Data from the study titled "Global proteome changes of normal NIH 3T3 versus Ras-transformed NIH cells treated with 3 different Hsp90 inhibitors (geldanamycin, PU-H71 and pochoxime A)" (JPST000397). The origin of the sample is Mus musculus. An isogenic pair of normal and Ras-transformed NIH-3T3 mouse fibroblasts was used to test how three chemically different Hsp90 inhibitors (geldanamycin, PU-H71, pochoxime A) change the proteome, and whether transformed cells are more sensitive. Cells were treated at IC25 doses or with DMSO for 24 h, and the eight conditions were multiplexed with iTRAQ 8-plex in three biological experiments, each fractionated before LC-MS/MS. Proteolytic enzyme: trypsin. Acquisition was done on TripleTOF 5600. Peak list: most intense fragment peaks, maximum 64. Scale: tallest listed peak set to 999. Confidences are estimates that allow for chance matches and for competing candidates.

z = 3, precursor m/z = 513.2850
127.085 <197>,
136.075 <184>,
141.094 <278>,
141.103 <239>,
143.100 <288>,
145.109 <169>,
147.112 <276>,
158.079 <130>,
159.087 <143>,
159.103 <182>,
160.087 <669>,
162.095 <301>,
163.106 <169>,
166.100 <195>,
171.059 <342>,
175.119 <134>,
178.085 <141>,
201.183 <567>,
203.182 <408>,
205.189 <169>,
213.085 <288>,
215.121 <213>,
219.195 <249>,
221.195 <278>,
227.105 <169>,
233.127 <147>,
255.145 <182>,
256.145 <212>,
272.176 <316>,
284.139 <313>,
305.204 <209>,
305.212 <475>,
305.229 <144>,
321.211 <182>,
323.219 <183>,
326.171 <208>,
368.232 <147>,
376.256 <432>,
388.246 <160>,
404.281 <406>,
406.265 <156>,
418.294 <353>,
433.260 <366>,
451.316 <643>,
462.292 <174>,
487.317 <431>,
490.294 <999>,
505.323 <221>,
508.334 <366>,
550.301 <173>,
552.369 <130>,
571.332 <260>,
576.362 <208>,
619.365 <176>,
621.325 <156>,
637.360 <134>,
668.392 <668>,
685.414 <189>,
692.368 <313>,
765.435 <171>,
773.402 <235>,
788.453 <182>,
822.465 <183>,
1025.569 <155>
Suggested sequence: [iTRAQ8plex]-AGGPEGPPWLPR - almost certain
Elemental formula: C64[13C]7H108N19[15N]O18 | Calculated mass: 1536.8356 Da | Explained intensity: 26% | Backbone bonds with an ion: 8 of 11 | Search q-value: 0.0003 | Protein: Tubulin--tyrosine ligase-like protein 12 (Ttll12, Q3UDE2) | Residues: 373-384 | Order not shown by the fragments: P4-E5, W9-L10
Peaks accounted for: 175.119 (y1) | 272.176 (y2) | 571.332 (y4) | 668.392 (y5) | 765.435 (y6) | 822.465 (y7) | 376.256 (b1) | 490.294 (b3) | 773.402 (b6) | 255.145 (y2-NH3) | 368.232 (y3-NH3) | 462.292 (a3) | 305.212 (intact tag)